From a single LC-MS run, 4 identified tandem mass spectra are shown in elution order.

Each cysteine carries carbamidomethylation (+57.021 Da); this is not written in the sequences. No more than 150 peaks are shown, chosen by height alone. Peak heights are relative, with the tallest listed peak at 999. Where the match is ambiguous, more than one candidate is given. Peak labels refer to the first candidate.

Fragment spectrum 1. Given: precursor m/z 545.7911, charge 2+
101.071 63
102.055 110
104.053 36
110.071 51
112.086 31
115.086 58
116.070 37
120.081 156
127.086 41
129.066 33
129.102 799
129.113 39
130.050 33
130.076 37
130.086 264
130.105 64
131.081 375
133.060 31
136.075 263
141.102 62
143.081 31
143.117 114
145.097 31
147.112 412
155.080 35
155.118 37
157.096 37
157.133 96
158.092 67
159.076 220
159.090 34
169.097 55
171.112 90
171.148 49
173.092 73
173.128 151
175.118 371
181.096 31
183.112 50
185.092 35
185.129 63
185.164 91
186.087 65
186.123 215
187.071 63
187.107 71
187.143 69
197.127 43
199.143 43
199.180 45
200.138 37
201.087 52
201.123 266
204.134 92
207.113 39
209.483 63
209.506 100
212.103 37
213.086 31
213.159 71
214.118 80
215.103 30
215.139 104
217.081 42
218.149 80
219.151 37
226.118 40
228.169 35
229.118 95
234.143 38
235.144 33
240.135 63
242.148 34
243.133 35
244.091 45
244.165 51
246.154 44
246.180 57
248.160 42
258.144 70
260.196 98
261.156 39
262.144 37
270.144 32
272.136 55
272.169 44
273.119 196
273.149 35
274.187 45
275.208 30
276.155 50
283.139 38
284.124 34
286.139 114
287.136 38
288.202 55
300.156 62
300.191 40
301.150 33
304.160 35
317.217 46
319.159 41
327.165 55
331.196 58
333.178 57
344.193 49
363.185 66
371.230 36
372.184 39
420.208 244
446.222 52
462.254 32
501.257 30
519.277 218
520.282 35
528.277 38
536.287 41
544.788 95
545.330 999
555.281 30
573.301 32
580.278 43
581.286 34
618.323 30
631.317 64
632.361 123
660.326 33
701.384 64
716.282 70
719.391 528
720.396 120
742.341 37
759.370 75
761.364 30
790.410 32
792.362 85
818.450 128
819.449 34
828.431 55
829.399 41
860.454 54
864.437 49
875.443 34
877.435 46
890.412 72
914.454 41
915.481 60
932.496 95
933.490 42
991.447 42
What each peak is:
* 147.112 = y1
* 276.155 = y2
* 363.185 = y3
* 420.208 = y4
* 519.277 = y5
* 632.361 = y6
* 719.391 = y7
* 818.450 = y8
* 932.496 = y9
* 159.076 = b2
* 273.119 = b3
* 372.184 = b4
* 129.102 = y1-H2O
* 130.086 = y1-NH3
* 258.144 = y2-H2O
* 501.257 = y5-H2O
* 701.384 = y7-H2O
* 915.481 = y9-NH3
* 555.281 = b6-NH3
* 131.081 = a2
* 344.193 = a4
* 283.139 = int. NVS-H2O
* 300.191 = int. VSL
* 301.150 = int. NVS
* 102.055 = immonium E
* 520.282 = y5 13C
* 720.396 = y7 13C
* 819.449 = y8 13C
First choice: SANVSLVGSEK
Certainty: almost certain, 99%
Not ruled out: none found
Modifications: none | Mass error: +1.0 ppm

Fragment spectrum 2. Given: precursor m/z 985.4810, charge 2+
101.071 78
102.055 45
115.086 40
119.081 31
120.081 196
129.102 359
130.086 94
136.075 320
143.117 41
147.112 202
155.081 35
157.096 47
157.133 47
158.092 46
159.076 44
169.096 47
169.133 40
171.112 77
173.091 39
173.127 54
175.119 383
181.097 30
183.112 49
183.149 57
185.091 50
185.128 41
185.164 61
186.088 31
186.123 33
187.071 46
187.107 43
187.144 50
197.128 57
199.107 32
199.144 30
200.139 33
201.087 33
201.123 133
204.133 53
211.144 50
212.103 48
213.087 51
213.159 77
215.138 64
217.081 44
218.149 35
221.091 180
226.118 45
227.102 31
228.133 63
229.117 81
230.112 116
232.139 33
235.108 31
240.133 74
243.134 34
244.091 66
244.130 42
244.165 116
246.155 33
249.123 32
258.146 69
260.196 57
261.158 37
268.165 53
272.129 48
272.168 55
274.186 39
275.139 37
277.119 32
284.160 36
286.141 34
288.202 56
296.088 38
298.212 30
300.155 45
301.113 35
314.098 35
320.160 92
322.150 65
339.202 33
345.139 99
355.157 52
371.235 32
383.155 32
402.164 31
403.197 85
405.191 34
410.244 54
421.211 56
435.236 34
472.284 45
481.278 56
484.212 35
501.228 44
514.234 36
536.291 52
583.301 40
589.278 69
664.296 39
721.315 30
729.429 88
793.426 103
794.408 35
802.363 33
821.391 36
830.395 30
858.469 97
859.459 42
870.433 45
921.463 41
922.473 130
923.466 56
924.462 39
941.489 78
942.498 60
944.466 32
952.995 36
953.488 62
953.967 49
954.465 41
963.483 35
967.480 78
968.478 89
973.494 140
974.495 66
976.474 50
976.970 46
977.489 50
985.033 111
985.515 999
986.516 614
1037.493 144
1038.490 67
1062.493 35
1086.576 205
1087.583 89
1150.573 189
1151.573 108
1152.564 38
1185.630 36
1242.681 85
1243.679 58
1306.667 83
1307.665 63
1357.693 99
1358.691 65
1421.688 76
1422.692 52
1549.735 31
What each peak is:
* 175.119 = y1
* 322.150 = y2
* 435.236 = y3
* 536.291 = y4
* 793.426 = y7
* 922.473 = y8
* 1037.493 = y9
* 1150.573 = y10
* 1306.667 = y12
* 1421.688 = y13
* 1549.735 = y14
* 221.091 = b2
* 320.160 = b3
* 421.211 = b4
* 664.296 = b6
* 721.315 = b7
* 158.092 = y1-NH3
* 729.429 = y7-CH4SO
* 858.469 = y8-CH4SO
* 973.494 = y9-CH4SO
* 1086.576 = y10-CH4SO
* 1357.693 = y13-CH4SO
* 403.197 = b4-H2O
* 802.363 = b8-H2O
* 976.474 = prec-H2O^2
* 240.133 = int. GVT-H2O
* 258.146 = int. GVT
* 301.113 = int. QDG
* 345.139 = int. TQD
* 402.164 = int. TQDG
* 101.071 = immonium Q
* 102.055 = immonium E
* 136.075 = immonium Y
* 974.495 = y9-CH4SO 13C
* 976.970 = prec-H2O^2 13C
* 1038.490 = y9 13C
* 1087.583 = y10-CH4SO 13C
* 1151.573 = y10 13C
* 1307.665 = y12 13C
* 1358.691 = y13-CH4SO 13C
* 1422.692 = y13 13C
First choice: YGVTQDGVLDEGSLTIM(+15.99)R
Certainty: almost certain, 99%
Not ruled out: none found
Modifications: oxidation on M17 | Mass error: +0.6 ppm

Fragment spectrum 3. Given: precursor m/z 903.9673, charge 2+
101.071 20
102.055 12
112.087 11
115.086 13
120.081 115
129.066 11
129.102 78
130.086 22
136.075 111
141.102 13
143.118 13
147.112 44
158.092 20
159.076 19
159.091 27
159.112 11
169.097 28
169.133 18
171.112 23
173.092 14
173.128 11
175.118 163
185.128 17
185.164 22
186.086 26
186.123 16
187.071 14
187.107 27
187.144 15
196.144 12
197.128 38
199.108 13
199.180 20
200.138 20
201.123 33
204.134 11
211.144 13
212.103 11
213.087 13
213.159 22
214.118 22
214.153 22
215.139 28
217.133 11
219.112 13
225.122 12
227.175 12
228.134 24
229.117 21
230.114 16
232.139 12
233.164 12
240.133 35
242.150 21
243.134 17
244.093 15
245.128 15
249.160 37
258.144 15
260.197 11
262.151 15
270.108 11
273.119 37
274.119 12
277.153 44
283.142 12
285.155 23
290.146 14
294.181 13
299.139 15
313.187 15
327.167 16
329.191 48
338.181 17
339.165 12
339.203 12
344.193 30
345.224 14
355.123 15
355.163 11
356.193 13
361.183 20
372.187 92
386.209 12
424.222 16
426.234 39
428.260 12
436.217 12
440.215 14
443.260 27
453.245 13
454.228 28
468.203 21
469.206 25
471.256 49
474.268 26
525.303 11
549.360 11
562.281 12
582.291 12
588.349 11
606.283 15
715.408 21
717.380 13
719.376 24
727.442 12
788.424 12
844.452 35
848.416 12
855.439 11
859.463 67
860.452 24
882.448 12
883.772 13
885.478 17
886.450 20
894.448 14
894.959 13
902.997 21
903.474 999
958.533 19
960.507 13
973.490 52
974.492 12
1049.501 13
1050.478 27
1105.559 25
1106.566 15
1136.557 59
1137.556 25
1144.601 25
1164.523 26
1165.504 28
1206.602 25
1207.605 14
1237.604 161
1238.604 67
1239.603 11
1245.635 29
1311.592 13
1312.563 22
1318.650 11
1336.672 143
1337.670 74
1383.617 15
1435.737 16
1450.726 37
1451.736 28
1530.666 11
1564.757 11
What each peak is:
* 175.118 = y1
* 290.146 = y2
* 361.183 = y3
* 474.268 = y4
* 715.408 = y6
* 844.452 = y7
* 973.490 = y8
* 1136.557 = y9
* 1237.604 = y10
* 1336.672 = y11
* 1435.737 = y12
* 187.107 = b2
* 258.144 = b3
* 372.187 = b4
* 471.256 = b5
* 158.092 = y1-NH3
* 273.119 = y2-NH3
* 1318.650 = y11-H2O
* 169.097 = b2-H2O
* 240.133 = b3-H2O
* 355.163 = b4-NH3
* 453.245 = b5-H2O
* 454.228 = b5-NH3
* 159.112 = a2
* 344.193 = a4
* 443.260 = a5
* 285.155 = int. ANV
* 313.187 = int. NVV
* 101.071 = immonium Q
* 102.055 = immonium E
* 112.087 = immonium R-NH3
* 136.075 = immonium Y
* 274.119 = y2-NH3 13C
* 974.492 = y8 13C
* 1137.556 = y9 13C
* 1238.604 = y10 13C
* 1239.603 = y10 13C2
* 1337.670 = y11 13C
First choice: VSANVVTYEEQILADR
Certainty: almost certain, 99%
Not ruled out: none found
Modifications: none | Mass error: +2.3 ppm

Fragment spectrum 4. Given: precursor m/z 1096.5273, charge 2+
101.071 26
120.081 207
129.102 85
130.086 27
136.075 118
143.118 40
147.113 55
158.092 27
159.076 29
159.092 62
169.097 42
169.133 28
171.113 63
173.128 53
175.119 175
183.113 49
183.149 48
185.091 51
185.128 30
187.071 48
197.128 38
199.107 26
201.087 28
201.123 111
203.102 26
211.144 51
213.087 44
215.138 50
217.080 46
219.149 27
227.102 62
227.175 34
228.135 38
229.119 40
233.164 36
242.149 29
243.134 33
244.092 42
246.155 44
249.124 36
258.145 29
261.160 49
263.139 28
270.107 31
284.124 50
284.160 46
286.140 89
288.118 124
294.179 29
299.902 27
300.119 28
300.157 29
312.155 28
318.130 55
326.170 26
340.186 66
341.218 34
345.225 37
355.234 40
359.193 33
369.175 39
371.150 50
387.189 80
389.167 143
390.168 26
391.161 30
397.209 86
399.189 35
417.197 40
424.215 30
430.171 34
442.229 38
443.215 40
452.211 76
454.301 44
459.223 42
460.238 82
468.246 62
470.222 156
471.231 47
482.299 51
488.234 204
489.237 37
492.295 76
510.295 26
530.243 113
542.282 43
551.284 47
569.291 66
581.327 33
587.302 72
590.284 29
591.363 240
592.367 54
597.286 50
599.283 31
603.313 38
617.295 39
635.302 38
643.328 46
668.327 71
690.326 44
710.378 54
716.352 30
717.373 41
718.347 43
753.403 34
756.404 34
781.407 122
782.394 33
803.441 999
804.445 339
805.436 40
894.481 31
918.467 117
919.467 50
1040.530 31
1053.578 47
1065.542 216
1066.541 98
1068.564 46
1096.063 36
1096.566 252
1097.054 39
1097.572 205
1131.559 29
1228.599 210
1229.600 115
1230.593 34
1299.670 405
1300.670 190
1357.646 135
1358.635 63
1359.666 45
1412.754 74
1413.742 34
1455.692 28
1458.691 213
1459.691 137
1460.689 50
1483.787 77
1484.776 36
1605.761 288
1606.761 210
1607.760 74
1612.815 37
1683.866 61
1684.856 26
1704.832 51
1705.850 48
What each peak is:
* 175.119 = y1
* 246.155 = y2
* 345.225 = y3
* 492.295 = y4
* 591.363 = y5
* 803.441 = y7
* 918.467 = y8
* 1065.542 = y9
* 1228.599 = y10
* 1357.646 = y11
* 1458.691 = y12
* 1605.761 = y13
* 1704.832 = y14
* 201.123 = b2
* 417.197 = b4
* 488.234 = b5
* 587.302 = b6
* 158.092 = y1-NH3
* 183.113 = b2-H2O
* 284.160 = b3-H2O
* 399.189 = b4-H2O
* 470.222 = b5-H2O
* 569.291 = b6-H2O
* 716.352 = b7-H2O
* 173.128 = a2
* 460.238 = a5
* 143.118 = int. AV-CO
* 159.076 = int. DA-CO
* 171.113 = int. AV
* 185.091 = int. DP-CO
* 187.071 = int. DA
* 203.102 = int. TT
* 213.087 = int. DP
* 217.080 = int. TD
* 249.124 = int. FT
* 270.107 = int. TDA-H2O
* 286.140 = int. DAV
* 288.118 = int. TDA
* 300.119 = int. TTD-H2O
* 312.155 = int. PDV
* 318.130 = int. TTD
* 387.189 = int. TDAV
* 389.167 = int. TTDA
* 459.223 = int. PDVF
* 120.081 = immonium F
* 136.075 = immonium Y
* 390.168 = int. TTDA 13C
* 489.237 = b5 13C
* 592.367 = y5 13C
* 804.445 = y7 13C
* 919.467 = y8 13C
* 1066.541 = y9 13C
* 1229.600 = y10 13C
* 1230.593 = y10 13C2
* 1459.691 = y12 13C
* 1460.689 = y12 13C2
* 1606.761 = y13 13C
* 1607.760 = y13 13C2
First choice: VTTDAVFTEYFDPDVFVAR
Certainty: almost certain, 99%
Not ruled out: none found
Modifications: none | Mass error: -3.3 ppm

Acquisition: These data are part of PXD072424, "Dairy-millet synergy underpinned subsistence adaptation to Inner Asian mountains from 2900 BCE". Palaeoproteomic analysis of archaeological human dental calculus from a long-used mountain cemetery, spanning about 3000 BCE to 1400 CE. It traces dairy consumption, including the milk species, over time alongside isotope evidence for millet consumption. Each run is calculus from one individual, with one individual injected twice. Recorded for this sample: organism: Homo sapiens; material: dental calculus; extract: EDTA demineralization, FASP tryptic digest. Proteolysis: trypsin. The instrument was Q Exactive HF.